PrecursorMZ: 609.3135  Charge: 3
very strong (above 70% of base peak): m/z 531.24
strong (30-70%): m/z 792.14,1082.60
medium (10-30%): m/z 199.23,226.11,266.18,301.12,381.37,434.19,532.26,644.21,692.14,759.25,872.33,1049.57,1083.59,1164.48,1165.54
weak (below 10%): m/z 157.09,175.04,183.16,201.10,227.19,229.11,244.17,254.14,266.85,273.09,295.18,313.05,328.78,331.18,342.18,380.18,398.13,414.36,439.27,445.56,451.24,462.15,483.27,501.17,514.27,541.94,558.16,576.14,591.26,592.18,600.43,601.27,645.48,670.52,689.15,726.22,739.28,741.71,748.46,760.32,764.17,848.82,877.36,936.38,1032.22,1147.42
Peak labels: 175.04 y1 +R, 434.19 y3 +QM, 531.24 y4 +P, 266.18 y4^2, 644.21 y5 +I, 759.25 y6 +D, 380.18 y6^2, 872.33 y7 +L, 1082.60 y9 +PI, 541.94 y9^2, 692.14 y11^2 +YH, 748.46 y12^2 +L, 792.14 y13^2 +S, 848.82 y14^2 +N, 244.17 b2 +EN, 331.18 b3 +S, 157.09 y1-H2O, 514.27 y4-NH3, 226.11 b2-H2O, 313.05 b3-H2O, 726.22 b6-H2O, 936.38 b8-H2O, 1049.57 b9-H2O, 1164.48 b10-H2O, 532.26 y4 iso1, 760.32 y6 iso1, 1083.59 y9 iso1, 1165.54 b10-H2O iso1
Likeliest peptide: ENSLYHPILDIPQMR
ID confidence: confident, 99%
Modified residues: none; Elemental formula: C81H128N22O24S; Theoretical neutral mass: 1824.9193 Da; Share of listed intensity explained: 64%; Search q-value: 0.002

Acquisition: The study covers Homo sapiens and Human coronavirus OC43. Conditions of this sample: strain: HEK293; material: cells. Peptides were generated by digestion with trypsin. For these measurements the instrument was Orbitrap Fusion Lumos and fragmentation was done by HCD. Expect fragment mass errors of up to 0.5 m/z.